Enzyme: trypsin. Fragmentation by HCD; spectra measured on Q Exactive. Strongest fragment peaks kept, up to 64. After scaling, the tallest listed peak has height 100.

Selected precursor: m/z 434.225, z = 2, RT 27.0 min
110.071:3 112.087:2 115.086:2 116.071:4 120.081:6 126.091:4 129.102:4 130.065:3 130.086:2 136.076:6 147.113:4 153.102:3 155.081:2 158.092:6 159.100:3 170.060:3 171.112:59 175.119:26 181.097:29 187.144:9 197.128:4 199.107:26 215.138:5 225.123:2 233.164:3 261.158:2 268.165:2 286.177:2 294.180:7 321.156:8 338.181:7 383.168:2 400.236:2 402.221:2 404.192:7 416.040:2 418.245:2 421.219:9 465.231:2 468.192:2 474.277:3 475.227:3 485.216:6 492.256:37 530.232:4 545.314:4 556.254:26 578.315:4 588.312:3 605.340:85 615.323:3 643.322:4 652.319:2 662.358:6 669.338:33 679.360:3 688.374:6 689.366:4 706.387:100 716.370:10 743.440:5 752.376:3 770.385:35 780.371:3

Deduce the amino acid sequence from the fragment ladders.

The neutral mass of the precursor (m/z 434.225, 2+) is 866.435 Da.

y series, C-terminal residue first, counted from water plus a proton (19.018):
y1 175.119: +156.101 = R
y2 338.181: +163.062 = Y
y3 485.216: +147.035 = M(+15.99)
y4 556.254: +71.038 = A
y5 669.338: +113.084 = L/I
y6 770.385: +101.047 = T
MH+ exceeds the last y ion by 97.06, corresponding to P

The peptide matched here is PTLAM(ox)YR; its mass is calculated as 866.432 Da. These steps cannot tell L from I.

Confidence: 99%
Annotation: 175.119 -> y(1), 338.181 -> y(2), 485.216 -> y(3), 556.254 -> y(4), 669.338 -> y(5), 770.385 -> y(6), 199.107 -> b(2), 158.092 -> y(1)-NH3, 321.156 -> y(2)-NH3, 421.219 -> y(3)-CH4SO, 468.192 -> y(3)-NH3, 492.256 -> y(4)-CH4SO, 605.340 -> y(5)-CH4SO, 706.387 -> y(6)-CH4SO, 752.376 -> y(6)-H2O, 181.097 -> b(2)-H2O, 294.180 -> b(3)-H2O, 171.112 -> a(2), 402.221 -> precursor-CH4SO^2, 187.144 -> internal TL-CO, 197.128 -> internal TL-H2O, 215.138 -> internal TL, 268.165 -> internal TLA-H2O, 286.177 -> internal TLA, 112.087 -> imm. R-NH3, 136.076 -> imm. Y